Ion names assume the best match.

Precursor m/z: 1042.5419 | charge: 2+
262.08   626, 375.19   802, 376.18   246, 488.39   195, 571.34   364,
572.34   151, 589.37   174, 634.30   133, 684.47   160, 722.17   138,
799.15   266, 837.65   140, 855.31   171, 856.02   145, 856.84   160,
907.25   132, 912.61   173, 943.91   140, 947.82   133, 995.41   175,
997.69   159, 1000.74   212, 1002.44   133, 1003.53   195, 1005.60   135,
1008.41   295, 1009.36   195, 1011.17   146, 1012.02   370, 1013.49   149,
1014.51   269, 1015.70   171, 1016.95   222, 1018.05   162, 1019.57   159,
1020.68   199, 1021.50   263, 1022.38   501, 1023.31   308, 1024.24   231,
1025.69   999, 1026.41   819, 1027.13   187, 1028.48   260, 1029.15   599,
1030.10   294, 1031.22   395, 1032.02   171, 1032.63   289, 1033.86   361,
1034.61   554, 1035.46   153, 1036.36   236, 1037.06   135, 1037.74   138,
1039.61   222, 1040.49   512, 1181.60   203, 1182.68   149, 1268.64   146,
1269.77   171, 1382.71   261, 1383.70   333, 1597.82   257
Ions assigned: {"262.08": "b2", "375.19": "b3", "376.18": "b3 M+1", "488.39": "b4", "571.34": "b5-H2O", "572.34": "b5-H2O M+1", "589.37": "b5", "634.30": "y5", "684.47": "b6-H2O", "799.15": "y14++", "1032.63": "b9-H2O", "1033.86": "p-H2O++", "1034.61": "y9", "1035.46": "y9 M+1", "1181.60": "y10", "1182.68": "y10 M+1", "1268.64": "y11", "1382.71": "y12"}
ID: [+43.0058]-AFIITINSFGTELSKEDR
Reliability: 0.80

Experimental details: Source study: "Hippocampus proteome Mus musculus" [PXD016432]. The sample under study is from Mus musculus. The protein sample was treated with trypsin for digestion. Instrument: Orbitrap Fusion ETD, HCD. Fragment masses are of low resolution, good to about 0.5 m/z.